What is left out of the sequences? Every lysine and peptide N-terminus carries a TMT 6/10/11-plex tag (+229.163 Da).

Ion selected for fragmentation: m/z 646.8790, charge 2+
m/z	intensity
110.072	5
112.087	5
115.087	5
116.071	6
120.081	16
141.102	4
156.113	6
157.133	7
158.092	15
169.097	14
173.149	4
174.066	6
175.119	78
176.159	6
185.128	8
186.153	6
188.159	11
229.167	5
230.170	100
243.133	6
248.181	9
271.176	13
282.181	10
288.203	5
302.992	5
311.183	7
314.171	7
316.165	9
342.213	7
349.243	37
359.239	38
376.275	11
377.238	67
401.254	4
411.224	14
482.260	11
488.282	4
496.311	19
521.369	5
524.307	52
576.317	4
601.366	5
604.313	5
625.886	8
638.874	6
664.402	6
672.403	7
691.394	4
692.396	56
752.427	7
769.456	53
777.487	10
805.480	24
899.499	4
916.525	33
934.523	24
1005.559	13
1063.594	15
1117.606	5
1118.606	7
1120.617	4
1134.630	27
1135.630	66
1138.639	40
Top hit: FFPAIEALR [99%]
PTMs: only the fixed ones
Formula: C60[13C]4H98N13[15N]O14
Calculated monoisotopic mass: 1291.7491 Da
Error: -4.4 ppm
Explained intensity: 73%
Cleavages seen: 8 of 8
Taxon: Equus caballus
Precursor neutral mass: 1291.743 Da
Peak labels: 230.170: intact tag, 175.119: y1, 377.238: b1, 692.396: b4, 769.456: y7, 524.307: b2, 359.239: y3, 349.243: a1, 916.525: y8, 934.523: b6, 805.480: b5, 496.311: a2, 120.081: immonium F, 158.092: y1-NH3, 411.224: PAIE internal, 169.097: PA internal, 271.176: y2-NH3, 1005.559: b7, 482.260: PAIEA internal, 777.487: a5, 282.181: PAI internal, 316.165: FPA internal, 185.128: AI internal, 157.133: AI-CO internal, 672.403: y6, 752.427: y7-NH3, 314.171: AIE internal, 342.213: y3-NH3, 664.402: a4, 243.133: IE internal, 112.087: immonium R-NH3, 288.203: y2, 601.366: y5, 488.282: y4, 141.102: PA-CO internal, 899.499: y8-NH3

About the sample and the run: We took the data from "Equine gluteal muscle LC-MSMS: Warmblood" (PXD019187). Sampled organism(s): Equus caballus. Sample details: strain: Warmblood; material: gluteus medius muscle; mixed groups: myofibrillar myopathy and control horses in one TMT10 set; extract: RIPA buffer protein extract, tryptic peptides. Digestion: trypsin. The mass spectrometer was Q Exactive HF.